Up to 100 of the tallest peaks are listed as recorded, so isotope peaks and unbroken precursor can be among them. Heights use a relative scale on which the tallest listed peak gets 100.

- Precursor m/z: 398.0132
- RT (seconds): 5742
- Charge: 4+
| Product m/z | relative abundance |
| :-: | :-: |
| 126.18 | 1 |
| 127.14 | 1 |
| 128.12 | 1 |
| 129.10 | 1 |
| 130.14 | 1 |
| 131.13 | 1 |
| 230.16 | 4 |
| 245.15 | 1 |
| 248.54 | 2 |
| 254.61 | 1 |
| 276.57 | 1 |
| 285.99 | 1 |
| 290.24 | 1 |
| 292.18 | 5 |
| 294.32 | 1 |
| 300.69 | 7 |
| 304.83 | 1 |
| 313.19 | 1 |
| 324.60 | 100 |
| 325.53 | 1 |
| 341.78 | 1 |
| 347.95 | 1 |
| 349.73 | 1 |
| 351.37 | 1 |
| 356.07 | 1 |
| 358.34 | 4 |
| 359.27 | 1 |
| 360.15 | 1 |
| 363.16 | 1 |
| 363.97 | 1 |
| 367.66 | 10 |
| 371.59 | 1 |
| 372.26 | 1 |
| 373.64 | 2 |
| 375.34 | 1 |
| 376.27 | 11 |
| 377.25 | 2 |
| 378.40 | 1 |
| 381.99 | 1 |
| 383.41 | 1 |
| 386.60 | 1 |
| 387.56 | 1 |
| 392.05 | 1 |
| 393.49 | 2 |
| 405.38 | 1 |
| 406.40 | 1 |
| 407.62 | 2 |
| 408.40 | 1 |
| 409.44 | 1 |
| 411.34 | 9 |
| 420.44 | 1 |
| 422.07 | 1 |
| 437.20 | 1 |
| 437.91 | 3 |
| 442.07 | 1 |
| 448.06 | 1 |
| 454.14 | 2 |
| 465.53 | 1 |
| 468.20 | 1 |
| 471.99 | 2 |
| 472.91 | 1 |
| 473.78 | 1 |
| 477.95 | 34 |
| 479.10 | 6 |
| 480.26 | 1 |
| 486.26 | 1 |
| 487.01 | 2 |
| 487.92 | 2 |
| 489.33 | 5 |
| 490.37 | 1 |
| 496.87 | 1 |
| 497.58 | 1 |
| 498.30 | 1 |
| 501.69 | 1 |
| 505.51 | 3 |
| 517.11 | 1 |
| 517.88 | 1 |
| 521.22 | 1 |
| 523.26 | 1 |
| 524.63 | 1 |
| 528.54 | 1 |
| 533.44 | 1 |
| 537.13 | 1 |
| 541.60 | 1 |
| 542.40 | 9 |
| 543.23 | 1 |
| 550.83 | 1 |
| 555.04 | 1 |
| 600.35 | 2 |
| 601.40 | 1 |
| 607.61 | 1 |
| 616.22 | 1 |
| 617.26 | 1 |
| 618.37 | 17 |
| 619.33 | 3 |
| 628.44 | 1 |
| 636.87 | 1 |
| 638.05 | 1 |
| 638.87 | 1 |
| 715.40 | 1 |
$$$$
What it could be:
- [+229.1629]-QK[+229.1629]VSAQLK[+229.1629] (prob. 99%)
PTMs: a TMT 6/10/11-plex tag on the N-terminus, a TMT 6/10/11-plex tag on K2 and a TMT 6/10/11-plex tag on K8; Chemical formula: C63[13C]12H132N15[15N]3O18; Precursor mass error: -2.7 ppm; Explained intensity: 22%; Measured neutral mass: 1588.024 Da; Peptide ends: one end was not made by the enzyme
Peak labels: y1 at 376.27; y1+i at 377.25; y7³⁺ at 411.34; y6²⁺ at 437.91; b5-H2O²⁺ at 477.95; y2 at 489.33; y2+i at 490.37

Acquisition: The material is from Rattus norvegicus. Sample details: strain: Han Wistar (RjHan:WI); time: 12 weeks on diet; diet: CDAA and CSAA animals mixed in one TMT plex. The enzyme used for digestion was trypsin. Instrument = Orbitrap Fusion Lumos; fragmentation = CID. Fragment masses are of low resolution, good to about 0.5 m/z.